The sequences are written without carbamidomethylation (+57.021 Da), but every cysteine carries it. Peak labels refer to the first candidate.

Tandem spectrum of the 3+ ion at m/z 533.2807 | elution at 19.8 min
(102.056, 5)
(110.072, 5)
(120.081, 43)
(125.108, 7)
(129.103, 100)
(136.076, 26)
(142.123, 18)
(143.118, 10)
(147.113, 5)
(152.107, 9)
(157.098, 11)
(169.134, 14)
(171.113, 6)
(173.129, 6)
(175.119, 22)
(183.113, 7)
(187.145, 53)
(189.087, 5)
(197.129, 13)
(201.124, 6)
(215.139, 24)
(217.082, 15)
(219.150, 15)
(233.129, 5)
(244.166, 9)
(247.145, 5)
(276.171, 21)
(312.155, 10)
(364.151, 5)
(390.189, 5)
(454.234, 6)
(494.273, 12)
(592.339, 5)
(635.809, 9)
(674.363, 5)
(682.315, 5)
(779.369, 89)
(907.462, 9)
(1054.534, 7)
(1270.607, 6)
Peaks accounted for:
175.119 y1 +R
682.315 y5
779.369 y6 +P
390.189 y6(2+)
907.462 y7 +K
454.234 y7(2+)
1054.534 y8 +F
1270.607 y10 +SE
635.809 y10(2+)
215.139 b2 +LT
197.129 b2-H2O
187.145 a2
173.129 int(IS-CO)
183.113 int(IS-H2O)
189.087 int(SE-CO)
201.124 int(IS)
217.082 int(SE)
276.171 int(FK)
364.151 int(SEF)
102.056 imm(E)
120.081 imm(F)
136.076 imm(Y)
Suggested sequence: LTISEFKPTYQDR
Reliability: firm
Modified residues: none
Elemental formula: C72H112N18O23
Calculated mass: 1596.8148 Da
Share of listed intensity explained: 61%
From protein: Sodium/potassium-transporting ATPase subunit beta-1 (ATP1B1, P05026)
Location: 59-71
Species: Homo sapiens
Precursor neutral mass: 1596.820 Da
Order taken from the database: L1-T2, S4-E5, T9-D12

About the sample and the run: In terms of species, the sample is from Homo sapiens. Conditions of this sample: run type: fraction series; material: post-mortem brain tissue; clinical group: dementia; fraction: ERLIC fraction 04. Fragmented by HCD.